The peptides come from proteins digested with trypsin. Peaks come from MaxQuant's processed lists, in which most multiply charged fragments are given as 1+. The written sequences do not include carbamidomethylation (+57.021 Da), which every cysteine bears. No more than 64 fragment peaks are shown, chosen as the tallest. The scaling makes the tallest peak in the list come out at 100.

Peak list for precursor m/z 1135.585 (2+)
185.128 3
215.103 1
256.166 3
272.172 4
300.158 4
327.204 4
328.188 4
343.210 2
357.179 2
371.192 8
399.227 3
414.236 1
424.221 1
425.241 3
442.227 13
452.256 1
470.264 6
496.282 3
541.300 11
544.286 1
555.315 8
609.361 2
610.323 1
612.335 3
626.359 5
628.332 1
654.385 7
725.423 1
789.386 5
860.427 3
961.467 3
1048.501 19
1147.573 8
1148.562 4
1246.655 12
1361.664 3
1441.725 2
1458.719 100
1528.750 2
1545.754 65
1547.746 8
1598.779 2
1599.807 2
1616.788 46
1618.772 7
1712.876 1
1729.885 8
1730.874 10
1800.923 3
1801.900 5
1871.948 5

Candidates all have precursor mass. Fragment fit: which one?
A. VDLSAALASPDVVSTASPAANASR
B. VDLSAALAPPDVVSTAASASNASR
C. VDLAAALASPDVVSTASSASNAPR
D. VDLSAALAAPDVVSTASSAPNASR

C
Totals of matched b and y ions: 2 for A, 2 for B, 23 for C and 11 for D.

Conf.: 0.99
Fragment matches: 185.13 [int LA], 215.10 [b2], 256.17 [int LAA], 272.17 [y2], 300.16 [int DLA], 327.20 [int LAAA], 328.19 [b3], 343.21 [y3], 371.19 [int DLAA], 399.23 [b4], 452.26 [b5-H2O], 470.26 [b5], 541.30 [b6], 544.29 [y5], 654.39 [b7], 725.42 [b8], 789.39 [y8], 860.43 [y9], 961.47 [y10], 1048.50 [y11], 1147.57 [y12], 1246.66 [y13], 1361.66 [y14], 1458.72 [y15], 1528.75 [y16-NH3], 1545.75 [y16], 1598.78 [y17-H2O], 1616.79 [y17], 1729.89 [y18], 1730.87 [y18 isotope], 1800.92 [y19], 1871.95 [y20]